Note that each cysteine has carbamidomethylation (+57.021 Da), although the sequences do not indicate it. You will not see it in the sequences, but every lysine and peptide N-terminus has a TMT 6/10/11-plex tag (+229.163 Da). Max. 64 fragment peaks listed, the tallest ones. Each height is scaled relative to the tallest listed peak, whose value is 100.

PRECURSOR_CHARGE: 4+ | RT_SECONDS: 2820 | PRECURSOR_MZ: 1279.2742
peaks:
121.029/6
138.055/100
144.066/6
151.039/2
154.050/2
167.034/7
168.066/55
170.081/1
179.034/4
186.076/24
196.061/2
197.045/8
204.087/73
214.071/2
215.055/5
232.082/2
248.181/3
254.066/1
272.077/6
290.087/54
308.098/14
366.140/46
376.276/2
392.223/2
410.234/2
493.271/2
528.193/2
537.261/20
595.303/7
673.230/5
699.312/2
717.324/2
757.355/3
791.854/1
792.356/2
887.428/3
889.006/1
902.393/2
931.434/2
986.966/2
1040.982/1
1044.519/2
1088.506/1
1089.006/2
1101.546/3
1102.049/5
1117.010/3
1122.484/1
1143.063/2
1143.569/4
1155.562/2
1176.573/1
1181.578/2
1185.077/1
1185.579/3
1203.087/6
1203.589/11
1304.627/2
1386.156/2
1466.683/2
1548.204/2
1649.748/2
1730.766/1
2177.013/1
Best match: NNSESFLHLYMYEVAR carrying about 2910 Da of N-glycan of unsettled composition, taking the precursor as the M+2 isotope peak [very likely, 90%]
Neutral mass: 5113.068 Da
Annotated peaks: y7 at 931.434, y8 +L at 1044.519, y9 +H at 1181.578, oxonium HexNAc fragment at 138.055, oxonium HexNAc fragment at 144.066, oxonium HexNAc-2H2O at 168.066, oxonium HexNAc-H2O at 186.076, oxonium HexNAc at 204.087, oxonium NeuGc-H2O at 290.087, oxonium NeuGc at 308.098, oxonium HexHexNAc at 366.140, oxonium Hex2HexNAc at 528.193, Y0^2 at 1101.546, Y1^2 at 1203.087, Y2^2 at 1304.627, Y4^2 at 1466.683, Y0^2 13C at 1102.049, Y1^2 13C at 1203.589

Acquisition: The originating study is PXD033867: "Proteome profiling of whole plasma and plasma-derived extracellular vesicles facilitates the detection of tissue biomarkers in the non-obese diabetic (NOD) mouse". The sample was sourced from Mus musculus. Recorded for this sample: strain: NOD; fraction: HiRIEF fraction 01. Enzyme used for proteolysis: trypsin. The peptide ions were fragmented by HCD; the mass spectrometer was Q Exactive HF.